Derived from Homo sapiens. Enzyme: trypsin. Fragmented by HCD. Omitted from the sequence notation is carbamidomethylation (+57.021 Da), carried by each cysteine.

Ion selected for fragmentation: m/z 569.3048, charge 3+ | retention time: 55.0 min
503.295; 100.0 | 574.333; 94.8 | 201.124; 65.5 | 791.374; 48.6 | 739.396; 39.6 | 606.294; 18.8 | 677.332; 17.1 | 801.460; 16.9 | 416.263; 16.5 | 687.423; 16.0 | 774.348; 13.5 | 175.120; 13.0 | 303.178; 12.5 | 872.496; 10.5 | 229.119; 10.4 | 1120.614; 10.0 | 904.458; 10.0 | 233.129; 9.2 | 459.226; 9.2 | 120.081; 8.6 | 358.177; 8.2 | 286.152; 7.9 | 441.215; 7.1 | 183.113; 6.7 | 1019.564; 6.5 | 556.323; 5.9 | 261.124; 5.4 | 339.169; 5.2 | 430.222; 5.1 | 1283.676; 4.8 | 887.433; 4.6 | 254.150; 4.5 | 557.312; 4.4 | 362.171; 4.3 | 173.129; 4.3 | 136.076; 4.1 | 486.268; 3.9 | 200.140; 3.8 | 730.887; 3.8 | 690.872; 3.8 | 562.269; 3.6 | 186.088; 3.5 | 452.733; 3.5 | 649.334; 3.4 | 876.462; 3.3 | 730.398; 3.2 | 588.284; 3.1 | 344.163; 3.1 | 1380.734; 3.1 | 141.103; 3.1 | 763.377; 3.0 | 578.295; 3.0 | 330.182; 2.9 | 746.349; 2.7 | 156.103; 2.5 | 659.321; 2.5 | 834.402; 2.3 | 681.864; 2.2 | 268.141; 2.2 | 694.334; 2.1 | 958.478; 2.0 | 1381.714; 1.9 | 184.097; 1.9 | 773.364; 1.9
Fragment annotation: 175.120 (y1 +R); 303.178 (y2 +Q); 416.263 (y3 +L); 503.295 (y4 +S); 574.333 (y5 +A); 687.423 (y6 +L); 801.460 (y7 +N); 872.496 (y8 +A); 1019.564 (y9 +F); 1120.614 (y10 +T); 1283.676 (y11 +Y); 1380.734 (y12 +P); 690.872 (y12++); 739.396 (y13++ +P); 229.119 (b2 +DL); 834.402 (b7); 286.152 (y2-NH3); 486.268 (y4-NH3); 556.323 (y5-H2O); 557.312 (y5-NH3); 681.864 (y12-H2O++); 730.887 (y13-NH3++); 887.433 (b8-H2O); 201.124 (a2); 186.088 (internal-AN); 233.129 (internal-PY-CO); 261.124 (internal-PY); 344.163 (internal-PYT-H2O); 358.177 (internal-PPY); 362.171 (internal-PYT); 459.226 (internal-PPYT); 606.294 (internal-PPYTF); 677.332 (internal-PPYTFA); 120.081 (F immonium); 136.076 (Y immonium)
Peptide: DLPPYTFANLASLQR - 99%
Modified residues: none
Molecular formula: C78H120N20O23
Explained intensity: 77%
Bond coverage: 13 of 14
Source protein: Transforming growth factor beta activator LRRC32 (LRRC32, Q14392)
Observed mass: 1704.893 Da